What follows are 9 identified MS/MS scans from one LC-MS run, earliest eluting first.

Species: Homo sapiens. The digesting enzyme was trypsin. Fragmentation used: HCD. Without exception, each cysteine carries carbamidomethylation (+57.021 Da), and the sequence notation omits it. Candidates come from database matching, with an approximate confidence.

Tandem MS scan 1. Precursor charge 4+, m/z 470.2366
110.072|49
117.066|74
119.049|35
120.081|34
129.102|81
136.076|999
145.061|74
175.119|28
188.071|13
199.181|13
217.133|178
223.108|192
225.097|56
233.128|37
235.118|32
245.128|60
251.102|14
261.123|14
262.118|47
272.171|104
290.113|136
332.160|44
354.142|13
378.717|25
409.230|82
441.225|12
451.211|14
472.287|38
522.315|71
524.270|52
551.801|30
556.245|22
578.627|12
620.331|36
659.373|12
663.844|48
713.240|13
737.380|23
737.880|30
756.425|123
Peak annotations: {"y1 +R": 175.119, "y2 +P": 272.171, "y3 +H": 409.230, "y4 +L": 522.315, "y5 +H": 659.373, "y6 +P": 756.425, "y6²⁺": 378.717, "y9²⁺ +SMK": 551.801, "y10²⁺ +H": 620.331, "y11²⁺ +S": 663.844, "y12²⁺ +F": 737.380, "y13³⁺ +P": 524.270, "y14³⁺ +Y": 578.627, "b2 +GS": 145.061, "b3-H2O": 290.113, "a2": 117.066, "internal PF-CO": 217.133, "internal SY-CO": 223.108, "internal SH": 225.097, "internal YP-CO": 233.128, "internal PH": 235.118, "internal PF": 245.128, "internal SY": 251.102, "internal YP": 261.123, "internal PFS": 332.160, "H immonium": 110.072, "F immonium": 120.081, "Y immonium": 136.076, "y12²⁺ M+1": 737.880}
Putative peptide: GSYPFSHSMKPHLHPR - very strong
PTMs: none
Mass error: +1.0 ppm
Precursor neutral mass: 1876.917 Da

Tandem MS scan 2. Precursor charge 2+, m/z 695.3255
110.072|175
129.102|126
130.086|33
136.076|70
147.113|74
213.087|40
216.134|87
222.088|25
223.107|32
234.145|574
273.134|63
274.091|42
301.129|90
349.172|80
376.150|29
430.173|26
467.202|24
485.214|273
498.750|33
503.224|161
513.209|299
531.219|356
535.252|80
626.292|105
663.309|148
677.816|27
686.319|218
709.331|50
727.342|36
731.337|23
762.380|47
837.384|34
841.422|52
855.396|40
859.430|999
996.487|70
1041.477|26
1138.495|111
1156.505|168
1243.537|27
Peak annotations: {"y1 +K": 147.113, "y2 +S": 234.145, "y3 +D": 349.172, "y4 +W": 535.252, "y6 +GA": 663.309, "y7 +V": 762.380, "y8 +P": 859.430, "y9 +H": 996.487, "y9²⁺": 498.750, "b4": 531.219, "b6 +PV": 727.342, "b8 +GA": 855.396, "b9 +W": 1041.477, "b10 +D": 1156.505, "b11 +S": 1243.537, "y1-H2O": 129.102, "y1-NH3": 130.086, "y2-H2O": 216.134, "y8-H2O": 841.422, "b2-H2O": 213.087, "b3-H2O": 376.150, "b4-H2O": 513.209, "b6-H2O": 709.331, "b8-H2O": 837.384, "b10-H2O": 1138.495, "a4": 503.224, "parent-H2O²⁺": 686.319, "internal YH-CO": 273.134, "internal YH": 301.129, "internal GAWD": 430.173, "internal PVGAWD": 626.292, "H immonium": 110.072, "Y immonium": 136.076}
Putative peptide: Q[+0.9840]TYHPVGAWDSK - very strong
PTMs: deamidation on Q1
Mass error: +0.3 ppm
Precursor neutral mass: 1388.636 Da

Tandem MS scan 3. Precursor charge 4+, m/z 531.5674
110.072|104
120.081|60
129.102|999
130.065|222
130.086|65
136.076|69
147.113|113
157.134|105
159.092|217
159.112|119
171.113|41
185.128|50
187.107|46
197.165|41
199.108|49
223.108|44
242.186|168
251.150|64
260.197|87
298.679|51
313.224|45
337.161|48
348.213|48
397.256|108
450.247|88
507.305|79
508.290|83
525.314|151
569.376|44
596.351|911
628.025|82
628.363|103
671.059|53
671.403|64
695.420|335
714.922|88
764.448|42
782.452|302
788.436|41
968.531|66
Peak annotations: {"y1 +K": 147.113, "y2 +L": 260.197, "y3 +H": 397.256, "y4 +Q": 525.314, "y5 +A": 596.351, "y5²⁺": 298.679, "y6 +V": 695.420, "y6²⁺": 348.213, "y7 +S": 782.452, "y8 +W": 968.531, "y16³⁺": 628.025, "b2 +IK": 242.186, "b3 +A": 313.224, "b11²⁺": 671.403, "b12²⁺ +S": 714.922, "y1-H2O": 129.102, "y1-NH3": 130.086, "y4-H2O": 507.305, "y4-NH3": 508.290, "internal AI-CO": 157.134, "internal SV-CO": 159.112, "internal VA": 171.113, "internal AI": 185.128, "internal SV": 187.107, "internal PT": 199.108, "internal HL": 251.150, "internal AQH": 337.161, "internal AQHL": 450.247, "H immonium": 110.072, "F immonium": 120.081, "W immonium": 159.092, "y16³⁺ M+1": 628.363}
Putative peptide: IKAIQKKFPTWSVAQHLK - very strong
PTMs: none
Mass error: -0.5 ppm
Precursor neutral mass: 2122.240 Da

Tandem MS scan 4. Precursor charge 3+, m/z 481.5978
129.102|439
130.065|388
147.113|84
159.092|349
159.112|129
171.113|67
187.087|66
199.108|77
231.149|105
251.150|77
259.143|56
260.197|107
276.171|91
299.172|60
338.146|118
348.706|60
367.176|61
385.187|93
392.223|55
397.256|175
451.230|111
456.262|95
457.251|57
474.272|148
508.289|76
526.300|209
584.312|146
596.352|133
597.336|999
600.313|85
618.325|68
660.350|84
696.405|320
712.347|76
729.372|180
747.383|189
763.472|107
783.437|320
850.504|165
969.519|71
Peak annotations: {"y1 +K": 147.113, "y2 +L": 260.197, "y3 +H": 397.256, "y4 +Q[+0.9840]": 526.300, "y5 +A": 597.336, "y5²⁺": 299.172, "y6 +V": 696.405, "y6²⁺": 348.706, "y7 +S": 783.437, "y7²⁺": 392.223, "y8 +W": 969.519, "y10²⁺ +PT": 584.312, "b2 +KF": 276.171, "b4 +PT": 474.272, "b5 +W": 660.350, "b6 +S": 747.383, "y1-H2O": 129.102, "y4-H2O": 508.289, "b2-NH3": 259.143, "b4-H2O": 456.262, "b6-H2O": 729.372, "internal VA": 171.113, "internal PT": 199.108, "internal HL": 251.150, "internal AQ[+0.9840]H": 338.146, "internal PTW-H2O": 367.176, "internal PTW": 385.187, "internal AQ[+0.9840]HL": 451.230, "W immonium": 159.092}
Putative peptide: KFPTWSVAQ[+0.9840]HLK - very strong
PTMs: deamidation on Q9
Mass error: -0.1 ppm
Precursor neutral mass: 1441.772 Da

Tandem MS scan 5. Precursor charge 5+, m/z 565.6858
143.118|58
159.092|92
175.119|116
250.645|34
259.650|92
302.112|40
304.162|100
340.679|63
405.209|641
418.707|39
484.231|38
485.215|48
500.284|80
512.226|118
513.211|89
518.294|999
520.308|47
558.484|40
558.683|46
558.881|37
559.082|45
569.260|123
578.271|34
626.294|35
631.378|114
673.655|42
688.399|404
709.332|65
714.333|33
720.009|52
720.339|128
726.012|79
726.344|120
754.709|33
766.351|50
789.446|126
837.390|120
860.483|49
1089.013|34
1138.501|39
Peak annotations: {"y1 +R": 175.119, "y2 +E": 304.162, "y3 +T": 405.209, "y4 +L": 518.294, "y4²⁺": 259.650, "y5 +I": 631.378, "y6 +G": 688.399, "y7 +T": 789.446, "y8 +A": 860.483, "y4-H2O": 500.284, "y4-H2O²⁺": 250.645, "b4-H2O": 512.226, "b4-NH3": 513.211, "b6-NH3": 709.332, "b7-NH3": 766.351, "b8-NH3": 837.390, "b8-H2O²⁺": 418.707, "b10-NH3": 1138.501, "b10-H2O²⁺": 569.260, "b20-NH3²⁺": 1089.013, "internal WD": 302.112, "internal PVGAWD": 626.294, "W immonium": 159.092}
Putative peptide: QTYHPVGAWDSKEHLSQATGILTER - strong
PTMs: none
Mass error: -0.5 ppm
Precursor neutral mass: 2823.393 Da

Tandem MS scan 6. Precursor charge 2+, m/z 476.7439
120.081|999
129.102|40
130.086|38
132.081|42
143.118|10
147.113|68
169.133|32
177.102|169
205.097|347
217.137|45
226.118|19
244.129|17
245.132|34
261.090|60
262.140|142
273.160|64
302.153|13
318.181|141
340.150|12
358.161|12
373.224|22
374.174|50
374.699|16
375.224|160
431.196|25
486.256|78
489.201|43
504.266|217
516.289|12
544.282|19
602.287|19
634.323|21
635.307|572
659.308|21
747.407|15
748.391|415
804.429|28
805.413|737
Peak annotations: {"y1 +K": 147.113, "y2 +D": 262.140, "y3 +L": 375.224, "y4 +Q[+0.9840]": 504.266, "y5 +M": 635.307, "y6 +L": 748.391, "y6²⁺": 374.699, "y7 +G": 805.413, "b2 +FG": 205.097, "b3 +L": 318.181, "y1-H2O": 129.102, "y1-NH3": 130.086, "y2-H2O": 244.129, "y4-H2O": 486.256, "a2": 177.102, "internal LM-CO": 217.137, "internal LM": 245.132, "internal MQ[+0.9840]": 261.090, "internal GLM": 302.153, "internal Q[+0.9840]LD": 358.161, "internal LMQ[+0.9840]": 374.174, "internal GLMQ[+0.9840]": 431.196, "internal MQ[+0.9840]LD": 489.201, "F immonium": 120.081}
Putative peptide: FGLMQ[+0.9840]LDK - very strong
PTMs: deamidation on Q5
Mass error: -0.3 ppm
Precursor neutral mass: 951.473 Da

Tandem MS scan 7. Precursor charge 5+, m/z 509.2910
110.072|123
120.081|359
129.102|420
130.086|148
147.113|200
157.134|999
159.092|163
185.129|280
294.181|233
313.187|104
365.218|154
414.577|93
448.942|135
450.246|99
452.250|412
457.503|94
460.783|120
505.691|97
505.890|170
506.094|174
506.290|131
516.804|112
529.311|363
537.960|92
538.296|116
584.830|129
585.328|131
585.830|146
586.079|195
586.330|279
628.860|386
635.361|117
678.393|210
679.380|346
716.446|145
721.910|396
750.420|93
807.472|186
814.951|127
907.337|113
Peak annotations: {"y1 +K": 147.113, "y2 +F": 294.181, "y3 +A": 365.218, "y4 +S": 452.250, "y7 +GGL": 679.380, "y8 +K": 807.472, "y9²⁺ +L": 460.783, "y10²⁺ +H": 529.311, "y12²⁺ +AQ": 628.860, "y13²⁺ +V": 678.393, "y14²⁺ +S": 721.910, "y15²⁺ +W": 814.951, "b2 +AI": 185.129, "b3 +Q": 313.187, "b6 +KKF": 716.446, "b21³⁺": 750.420, "y1-H2O": 129.102, "y1-NH3": 130.086, "y11-NH3²⁺": 584.830, "b10-H2O²⁺": 585.328, "a2": 157.134, "parent-H2O⁵⁺": 505.691, "parent-NH3⁵⁺": 505.890, "internal AQHL": 450.246, "H immonium": 110.072, "F immonium": 120.081, "W immonium": 159.092, "parent-NH3⁵⁺ M+1": 506.094, "parent-NH3⁵⁺ M+2": 506.290, "b10-H2O²⁺ M+1": 585.830}
Putative peptide: AIQKKFPTWSVAQHLKGGLSAFK - very strong
PTMs: none
Mass error: -1.3 ppm
Precursor neutral mass: 2541.419 Da

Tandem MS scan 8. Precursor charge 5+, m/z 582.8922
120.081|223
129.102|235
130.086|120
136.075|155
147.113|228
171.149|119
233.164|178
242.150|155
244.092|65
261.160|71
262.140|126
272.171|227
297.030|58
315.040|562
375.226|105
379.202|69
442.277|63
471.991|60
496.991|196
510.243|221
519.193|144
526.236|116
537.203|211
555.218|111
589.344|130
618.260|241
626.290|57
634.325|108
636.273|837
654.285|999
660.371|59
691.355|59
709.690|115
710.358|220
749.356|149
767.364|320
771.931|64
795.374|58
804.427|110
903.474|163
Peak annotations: {"y1 +K": 147.113, "y2 +D": 262.140, "y3 +L": 375.226, "y5 +MQ": 634.325, "y7 +GL": 804.427, "y13²⁺": 771.931, "b6": 555.218, "b7 +V": 654.285, "b8 +L": 767.364, "y1-H2O": 129.102, "y1-NH3": 130.086, "b6-H2O": 537.203, "b7-H2O": 636.273, "b8-H2O": 749.356, "a7": 626.290, "internal LQ": 242.150, "internal QD": 244.092, "F immonium": 120.081}
Putative peptide: ESHGGSVLQDGWDHRGLKFGLMQLDK - strong
PTMs: none
Mass error: +0.1 ppm
Precursor neutral mass: 2909.425 Da

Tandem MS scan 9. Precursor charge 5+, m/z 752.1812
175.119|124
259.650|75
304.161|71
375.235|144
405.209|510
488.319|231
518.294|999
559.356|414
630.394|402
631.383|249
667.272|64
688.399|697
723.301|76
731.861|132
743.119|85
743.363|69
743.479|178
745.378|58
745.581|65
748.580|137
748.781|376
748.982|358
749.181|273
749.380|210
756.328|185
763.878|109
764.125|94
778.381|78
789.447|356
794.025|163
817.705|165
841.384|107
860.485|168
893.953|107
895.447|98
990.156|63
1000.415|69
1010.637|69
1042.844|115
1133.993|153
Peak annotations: {"y1 +R": 175.119, "y2 +E": 304.161, "y3 +T": 405.209, "y4 +L": 518.294, "y4²⁺": 259.650, "y5 +I": 631.383, "y6 +G": 688.399, "y7 +T": 789.447, "y8 +A": 860.485, "b12²⁺": 731.861, "b16²⁺": 893.953, "b26³⁺": 990.156, "b28³⁺ +TG": 1042.844, "parent-H2O⁵⁺": 748.580, "parent-NH3⁵⁺": 748.781, "parent-NH3⁵⁺ M+1": 748.982, "parent-NH3⁵⁺ M+2": 749.181, "parent-NH3⁵⁺ M+3": 749.380}
Putative peptide: FGLMQLDKQTYHPVGAWDSKEHLSQATGILTER - strong
PTMs: none
Mass error: -0.9 ppm
Precursor neutral mass: 3755.870 Da